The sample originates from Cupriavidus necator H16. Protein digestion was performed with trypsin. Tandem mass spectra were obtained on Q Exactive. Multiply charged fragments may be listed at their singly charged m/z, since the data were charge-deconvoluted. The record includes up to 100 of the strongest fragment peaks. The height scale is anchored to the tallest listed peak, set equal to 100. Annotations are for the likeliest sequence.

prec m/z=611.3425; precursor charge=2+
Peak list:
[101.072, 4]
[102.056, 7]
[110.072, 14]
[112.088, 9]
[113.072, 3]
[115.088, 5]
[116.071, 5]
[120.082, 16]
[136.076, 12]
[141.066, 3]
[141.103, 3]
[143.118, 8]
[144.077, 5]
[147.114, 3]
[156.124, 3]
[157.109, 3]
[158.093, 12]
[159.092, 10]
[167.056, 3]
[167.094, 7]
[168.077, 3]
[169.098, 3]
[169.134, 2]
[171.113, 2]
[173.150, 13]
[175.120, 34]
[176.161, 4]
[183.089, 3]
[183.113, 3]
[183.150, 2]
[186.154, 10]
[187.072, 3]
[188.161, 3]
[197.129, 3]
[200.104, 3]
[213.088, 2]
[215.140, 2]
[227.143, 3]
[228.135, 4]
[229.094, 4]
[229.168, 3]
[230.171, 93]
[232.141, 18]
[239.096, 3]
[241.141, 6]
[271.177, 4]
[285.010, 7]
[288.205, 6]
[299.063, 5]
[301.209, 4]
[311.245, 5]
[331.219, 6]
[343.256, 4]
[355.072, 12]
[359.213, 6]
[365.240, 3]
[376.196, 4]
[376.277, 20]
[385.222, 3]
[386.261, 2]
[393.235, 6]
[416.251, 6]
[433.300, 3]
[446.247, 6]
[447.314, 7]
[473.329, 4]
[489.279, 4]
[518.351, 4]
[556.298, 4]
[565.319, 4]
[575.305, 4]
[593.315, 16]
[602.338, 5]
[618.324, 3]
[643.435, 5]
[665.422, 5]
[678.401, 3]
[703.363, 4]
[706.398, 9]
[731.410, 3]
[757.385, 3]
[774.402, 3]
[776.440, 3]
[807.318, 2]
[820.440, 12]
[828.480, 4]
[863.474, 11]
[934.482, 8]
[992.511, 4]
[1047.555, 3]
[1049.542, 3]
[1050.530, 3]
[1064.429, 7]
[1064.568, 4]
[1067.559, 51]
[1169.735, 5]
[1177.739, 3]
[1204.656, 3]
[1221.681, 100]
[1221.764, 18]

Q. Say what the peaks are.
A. immonium E 102.056; immonium R-NH3 112.088; immonium F 120.082; y1-H2O 157.109; y1-NH3 158.093; y1 175.120; whole tag 230.171; y2-NH3 271.177; y2 288.205; a1 331.219; b1 359.213; y3-NH3 385.222; b2 446.247; a3 565.319; b3-H2O 575.305; b3 593.315; precursor-H2O²⁺ 602.338; a4 678.401; b4 706.398; y6 776.440; b5 820.440; y7 863.474; b6 934.482; b7 1047.555; precursor 1221.681

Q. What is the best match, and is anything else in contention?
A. [+229.1629]-ESFINNLR - almost certain

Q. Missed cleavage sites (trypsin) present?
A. Zero.

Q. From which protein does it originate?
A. Keratin, type II cytoskeletal 1 (KRT1, P04264, Homo sapiens), residues 232 to 239.

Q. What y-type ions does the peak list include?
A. y1, y2, y6 and y7.

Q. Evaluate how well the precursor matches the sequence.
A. We calculate m/z 611.3431, so the error is -1.0 ppm.